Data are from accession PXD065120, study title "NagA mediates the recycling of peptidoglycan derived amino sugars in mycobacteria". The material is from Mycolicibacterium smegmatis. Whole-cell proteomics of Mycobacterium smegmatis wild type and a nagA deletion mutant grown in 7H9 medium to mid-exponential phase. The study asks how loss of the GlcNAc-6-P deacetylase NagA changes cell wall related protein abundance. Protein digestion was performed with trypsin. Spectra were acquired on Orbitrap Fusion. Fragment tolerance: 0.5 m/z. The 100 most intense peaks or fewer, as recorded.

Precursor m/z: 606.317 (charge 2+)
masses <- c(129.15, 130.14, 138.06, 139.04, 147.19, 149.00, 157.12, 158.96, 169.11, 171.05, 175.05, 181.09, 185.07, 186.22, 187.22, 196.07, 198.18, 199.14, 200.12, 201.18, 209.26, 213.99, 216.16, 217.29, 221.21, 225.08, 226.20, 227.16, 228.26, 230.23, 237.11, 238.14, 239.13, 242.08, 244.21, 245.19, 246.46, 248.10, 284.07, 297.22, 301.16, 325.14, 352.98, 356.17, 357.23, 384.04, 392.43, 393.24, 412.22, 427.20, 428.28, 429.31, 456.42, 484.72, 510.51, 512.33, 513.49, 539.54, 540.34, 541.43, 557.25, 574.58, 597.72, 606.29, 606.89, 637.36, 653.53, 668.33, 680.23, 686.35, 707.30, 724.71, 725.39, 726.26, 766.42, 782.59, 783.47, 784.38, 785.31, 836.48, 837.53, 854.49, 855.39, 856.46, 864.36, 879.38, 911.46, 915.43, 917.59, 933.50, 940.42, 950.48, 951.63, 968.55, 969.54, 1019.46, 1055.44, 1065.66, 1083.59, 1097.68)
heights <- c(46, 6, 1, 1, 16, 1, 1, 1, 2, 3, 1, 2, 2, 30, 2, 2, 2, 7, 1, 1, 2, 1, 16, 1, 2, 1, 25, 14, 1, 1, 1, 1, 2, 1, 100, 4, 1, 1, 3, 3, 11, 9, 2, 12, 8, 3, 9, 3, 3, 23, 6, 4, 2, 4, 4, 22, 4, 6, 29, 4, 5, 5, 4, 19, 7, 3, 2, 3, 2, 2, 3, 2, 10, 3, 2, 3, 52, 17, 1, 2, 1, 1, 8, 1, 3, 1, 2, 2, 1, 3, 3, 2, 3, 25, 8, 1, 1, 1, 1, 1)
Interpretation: NEGKPEQ(deam)ALPK
ID confidence: 0.99
PTMs: deamidation on Q7; Molecular formula: C52H86N14O19; Theoretical neutral mass: 1210.6194 Da; Explained intensity: 51%; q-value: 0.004; Neutral mass: 1210.619 Da; Order not shown by the fragments: N1-G3, E6-A8
Annotation:
- 129.15: y1-H2O
- 147.19: y1
- 216.16: a2
- 226.20: y2-H2O or b2-H2O
- 244.21: y2
- 284.07: b3-NH3
- 301.16: b3
- 392.43: y7++
- 412.22: b4-NH3
- 456.42: y8++
- 540.34: y5-NH3 or y10-H2O++
- 637.36: b6-H2O
- 668.33: y6-H2O
- 686.35: y6
- 783.47: y7
- 855.39: b8
- 856.46: b8 13C
- 968.55: y9 or b9